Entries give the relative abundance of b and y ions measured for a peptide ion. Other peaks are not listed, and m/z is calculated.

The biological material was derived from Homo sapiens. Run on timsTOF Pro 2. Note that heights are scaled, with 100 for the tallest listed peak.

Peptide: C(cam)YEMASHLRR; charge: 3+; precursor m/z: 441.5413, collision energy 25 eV
324.101  40 b2
331.220  6 y2
334.701  52 y5^2
370.220  46 y6^2
435.740  63 y7^2
444.304  41 y3
453.144  14 b3
500.261  100 y8^2
581.363  5 y4
581.793  73 y9^2
739.432  21 y6

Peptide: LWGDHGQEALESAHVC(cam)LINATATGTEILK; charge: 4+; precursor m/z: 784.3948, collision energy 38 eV
373.281  48 y3
660.393  81 y6
666.299  61 b6
761.440  84 y7
815.884  69 b15^2
832.477  76 y8
895.899  90 b16^2
933.525  30 y9
952.441  100 b17^2
1008.983  24 b18^2
1014.525  64 y19^2
1066.005  57 b19^2
1118.605  16 y11

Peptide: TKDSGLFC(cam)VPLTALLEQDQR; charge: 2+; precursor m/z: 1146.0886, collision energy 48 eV
432.209  67 b4
602.314  68 b6
901.474  18 y7
1218.619  97 b11
1283.695  100 y11

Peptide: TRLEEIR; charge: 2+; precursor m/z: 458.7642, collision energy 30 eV
258.156  22 b2
288.203  10 y2
417.246  8 y3
500.283  30 b4
546.288  46 y4
629.325  69 b5
659.372  100 y5
742.409  12 b6

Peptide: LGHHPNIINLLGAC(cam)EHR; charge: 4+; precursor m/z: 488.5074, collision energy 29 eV
308.172  13 b3
312.178  34 y2
328.667  17 b6^2
336.648  24 y5^2
385.209  32 b7^2
421.701  31 y7^2
441.220  19 y3
441.751  68 b8^2
445.231  14 b4
498.772  41 b9^2
542.283  21 b5
555.314  20 b10^2
601.251  34 y4
656.326  27 b6
672.288  12 y5
729.310  100 y6
769.410  31 b7
842.394  24 y7
882.494  23 b8
955.478  56 y8
996.537  12 b9
1069.521  5 y9

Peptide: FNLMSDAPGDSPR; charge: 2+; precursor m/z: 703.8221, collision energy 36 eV
262.119  100 b2
272.172  31 y2
359.204  24 y3
375.203  42 b3
474.231  9 y4
506.243  18 b4
531.252  5 y5
593.275  9 b5
628.305  90 y6
699.342  89 y7
779.339  10 b7
814.369  28 y8
901.401  51 y9
1032.442  66 y10
1135.472  11 b11
1145.526  30 y11
1259.568  4 y12

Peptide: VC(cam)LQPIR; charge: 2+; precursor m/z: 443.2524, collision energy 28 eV
260.106  20 b2
288.203  20 y2
373.190  30 b3
385.256  57 y3
513.314  54 y4
626.398  100 y5
786.429  58 y6

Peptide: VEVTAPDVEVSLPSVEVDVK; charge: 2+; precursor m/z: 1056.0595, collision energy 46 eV
328.187  22 b3
429.234  7 b4
460.277  33 y4
500.271  100 b5
589.319  53 y5
712.351  15 b7
775.420  29 y7
811.420  7 b8
872.472  26 y8
940.462  29 b9
985.556  16 y9
1039.531  30 b10
1072.589  17 y10
1126.563  7 b11
1171.657  29 y11
1239.647  29 b12
1300.699  17 y12
1399.768  34 y13
1514.795  34 y14
1611.848  21 y15
1682.885  7 y16

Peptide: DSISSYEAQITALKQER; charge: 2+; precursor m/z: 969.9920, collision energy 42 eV
304.162  100 y2
403.182  52 b4
432.220  79 y3
560.315  52 y4
653.278  65 b6
673.399  23 y5
744.436  52 y6
845.484  79 y7
853.357  21 b8
958.568  98 y8
981.416  44 b9
1086.627  48 y9
1094.500  23 b10
1157.664  96 y10
1286.706  21 y11
1449.770  90 y12
1536.802  21 y13

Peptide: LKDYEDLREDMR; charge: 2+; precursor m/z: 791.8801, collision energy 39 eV
306.159  100 y2
357.213  24 b3
421.186  82 y3
520.277  11 b4
550.229  45 y4
649.319  86 b5
764.346  31 b6
819.414  11 y6
1033.531  28 b8
1277.601  84 b10
1408.641  10 b11